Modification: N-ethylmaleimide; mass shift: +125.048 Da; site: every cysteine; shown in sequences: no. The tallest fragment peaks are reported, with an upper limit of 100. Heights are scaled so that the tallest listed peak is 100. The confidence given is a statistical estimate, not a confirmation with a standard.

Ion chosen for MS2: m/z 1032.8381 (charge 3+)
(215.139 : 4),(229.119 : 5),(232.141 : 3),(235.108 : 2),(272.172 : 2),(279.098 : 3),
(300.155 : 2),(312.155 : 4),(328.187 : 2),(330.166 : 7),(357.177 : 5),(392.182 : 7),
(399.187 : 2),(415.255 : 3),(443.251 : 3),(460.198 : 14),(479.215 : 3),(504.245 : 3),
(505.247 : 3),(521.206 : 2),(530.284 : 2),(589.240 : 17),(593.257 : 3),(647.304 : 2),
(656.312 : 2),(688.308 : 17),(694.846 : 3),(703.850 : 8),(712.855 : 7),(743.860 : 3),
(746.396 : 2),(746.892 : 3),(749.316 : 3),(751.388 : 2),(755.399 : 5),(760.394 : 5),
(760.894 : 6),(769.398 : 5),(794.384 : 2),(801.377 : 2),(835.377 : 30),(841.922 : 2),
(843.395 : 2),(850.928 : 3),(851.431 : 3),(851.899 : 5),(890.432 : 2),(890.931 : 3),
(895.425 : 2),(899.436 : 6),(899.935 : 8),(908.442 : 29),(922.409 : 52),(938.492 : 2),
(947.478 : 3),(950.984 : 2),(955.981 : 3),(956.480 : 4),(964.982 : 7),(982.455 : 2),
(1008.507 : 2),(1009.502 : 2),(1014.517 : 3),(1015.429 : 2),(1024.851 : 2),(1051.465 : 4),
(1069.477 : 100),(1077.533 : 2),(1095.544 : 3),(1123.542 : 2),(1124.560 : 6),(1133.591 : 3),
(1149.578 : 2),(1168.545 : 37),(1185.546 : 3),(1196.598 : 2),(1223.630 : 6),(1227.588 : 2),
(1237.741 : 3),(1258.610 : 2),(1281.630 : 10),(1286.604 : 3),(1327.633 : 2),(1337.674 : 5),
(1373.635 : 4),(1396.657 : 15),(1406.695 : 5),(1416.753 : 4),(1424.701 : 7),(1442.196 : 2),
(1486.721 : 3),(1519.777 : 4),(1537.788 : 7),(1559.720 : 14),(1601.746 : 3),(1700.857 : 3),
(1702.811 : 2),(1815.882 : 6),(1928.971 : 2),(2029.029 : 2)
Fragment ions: 232.141 -> y2 +GR | 460.198 -> y3 +C | 589.240 -> y4 +E | 688.308 -> y5 +V | 835.377 -> y6 +F | 922.409 -> y7 +S | 1069.477 -> y8 +F | 1168.545 -> y9 +V | 1281.630 -> y10 +L | 1396.657 -> y11 +D | 1559.720 -> y12 +Y | 1327.633 -> y23²⁺ | 215.139 -> b2 +LT | 330.166 -> b3 +D | 443.251 -> b4 +L | 530.284 -> b5 +S | 938.492 -> b9 | 1124.560 -> b11 +GE | 1223.630 -> b12 +V | 1337.674 -> b13 +N | 1424.701 -> b14 +S | 712.855 -> b14²⁺ | 1537.788 -> b15 +L | 769.398 -> b15²⁺ | 1700.857 -> b16 +Y | 850.928 -> b16²⁺ | 1815.882 -> b17 +D | 908.442 -> b17²⁺ | 1928.971 -> b18 +L | 964.982 -> b18²⁺ | 1014.517 -> b19²⁺ +V | 1051.465 -> y8-H2O | 312.155 -> b3-H2O | 1406.695 -> b14-H2O | 703.850 -> b14-H2O²⁺ | 1519.777 -> b15-H2O | 760.394 -> b15-H2O²⁺ | 841.922 -> b16-H2O²⁺ | 899.436 -> b17-H2O²⁺ | 899.935 -> b17-NH3²⁺ | 955.981 -> b18-H2O²⁺ | 956.480 -> b18-NH3²⁺ | 1196.598 -> b22-NH3²⁺ | 415.255 -> a4 | 229.119 -> int(DL) | 235.108 -> int(FS) | 279.098 -> int(YD) | 328.187 -> int(DLV) | 392.182 -> int(LYD) | 479.215 -> int(SLYD) | 760.894 -> b15-H2O²⁺ iso1 | 851.431 -> b16²⁺ iso1
Potential peptides: {"LTDLSTGIHGEVNSLYDLVFSFVECGR": "99%"}
PTMs: only the fixed ones
Error: +0.5 ppm
Share of listed intensity explained: 80%
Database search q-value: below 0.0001
Species: Drosophila melanogaster
Observed mass: 3095.492 Da
Order not fixed by the main ion series: L1-T2, T6-H9, G10-E11, G26-R27

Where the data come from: The sample material stems from Drosophila melanogaster. Experimental condition: strain: S2R+; material: cells; genotype: control knockdown (lacZ dsRNA). The enzyme used for digestion was trypsin. The instrument in this experiment was Q Exactive Plus; ions were fragmented by HCD.